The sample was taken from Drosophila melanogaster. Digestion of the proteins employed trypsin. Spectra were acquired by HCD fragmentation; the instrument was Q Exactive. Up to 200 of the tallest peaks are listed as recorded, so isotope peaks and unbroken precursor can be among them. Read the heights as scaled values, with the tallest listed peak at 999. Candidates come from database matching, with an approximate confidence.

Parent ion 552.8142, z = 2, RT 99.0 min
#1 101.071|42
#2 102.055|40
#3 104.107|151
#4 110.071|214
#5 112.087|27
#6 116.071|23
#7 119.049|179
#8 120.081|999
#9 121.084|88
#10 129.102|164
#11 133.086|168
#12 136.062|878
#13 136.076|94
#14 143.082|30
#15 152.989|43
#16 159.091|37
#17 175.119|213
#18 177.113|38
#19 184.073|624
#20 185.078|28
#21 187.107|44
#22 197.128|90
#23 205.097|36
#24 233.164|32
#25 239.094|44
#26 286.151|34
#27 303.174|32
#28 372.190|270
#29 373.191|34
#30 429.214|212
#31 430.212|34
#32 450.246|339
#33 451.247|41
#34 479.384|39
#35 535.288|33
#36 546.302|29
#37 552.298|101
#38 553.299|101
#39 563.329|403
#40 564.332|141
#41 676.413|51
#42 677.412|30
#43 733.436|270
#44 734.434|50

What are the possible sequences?
(pyro)-QIFGLLFQR
Probability: 0.99

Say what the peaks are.
101.071 imm. Q; 112.087 imm. R-NH3; 120.081 imm. F; 121.084 imm. F isotope; 175.119 y1; 197.128 a2; 205.097 int(FG); 286.151 y2-NH3; 303.174 y2; 372.190 b3; 373.191 b3 isotope; 429.214 b4; 430.212 b4 isotope; 450.246 y3; 451.247 y3 isotope; 546.302 y4-NH3; 563.329 y4; 564.332 y4 isotope; 676.413 y5; 677.412 y5 isotope; 733.436 y6; 734.434 y6 isotope

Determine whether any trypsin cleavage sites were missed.
No site was missed.

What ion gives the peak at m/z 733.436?
It is y6 at m/z 733.436: the last 6 residues (GLLFQR), charge 1+.